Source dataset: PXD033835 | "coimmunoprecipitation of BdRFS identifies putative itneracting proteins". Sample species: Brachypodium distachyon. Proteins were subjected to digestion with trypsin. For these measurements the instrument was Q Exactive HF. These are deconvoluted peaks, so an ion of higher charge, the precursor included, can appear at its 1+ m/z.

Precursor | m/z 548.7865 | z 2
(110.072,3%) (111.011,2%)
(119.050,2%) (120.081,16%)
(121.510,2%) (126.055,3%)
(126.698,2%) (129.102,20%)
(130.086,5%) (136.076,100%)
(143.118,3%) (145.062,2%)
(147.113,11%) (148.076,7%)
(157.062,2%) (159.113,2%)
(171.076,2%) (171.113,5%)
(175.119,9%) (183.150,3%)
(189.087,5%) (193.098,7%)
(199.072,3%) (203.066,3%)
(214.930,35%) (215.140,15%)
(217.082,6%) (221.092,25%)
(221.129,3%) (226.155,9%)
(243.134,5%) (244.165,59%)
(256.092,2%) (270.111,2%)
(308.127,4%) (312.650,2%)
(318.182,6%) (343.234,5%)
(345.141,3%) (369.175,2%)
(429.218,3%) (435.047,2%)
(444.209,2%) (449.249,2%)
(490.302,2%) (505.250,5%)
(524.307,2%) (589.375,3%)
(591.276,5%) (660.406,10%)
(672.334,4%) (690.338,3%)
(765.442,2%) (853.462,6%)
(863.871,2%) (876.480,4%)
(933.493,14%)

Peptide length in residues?
Its length is 10 residues.

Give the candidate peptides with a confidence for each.
YGSEAVFVPK
Confidence in the match: confident

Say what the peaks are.
120.081 [imm. F]; 129.102 [y1-18]; 130.086 [y1-17]; 136.076 [imm. Y]; 143.118 [internal AV-28]; 145.062 [internal GS]; 147.113 [y1]; 171.113 [internal AV]; 189.087 [internal SE-28]; 193.098 [a2]; 199.072 [internal SE-18]; 217.082 [internal SE]; 221.092 [b2]; 226.155 [y2-18]; 244.165 [y2]; 308.127 [b3]; 318.182 [internal AVF]; 343.234 [y3]; 345.141 [internal GSEA]; 490.302 [y4]; 589.375 [y5]; 660.406 [y6]; 876.480 [y8]; 933.493 [y9]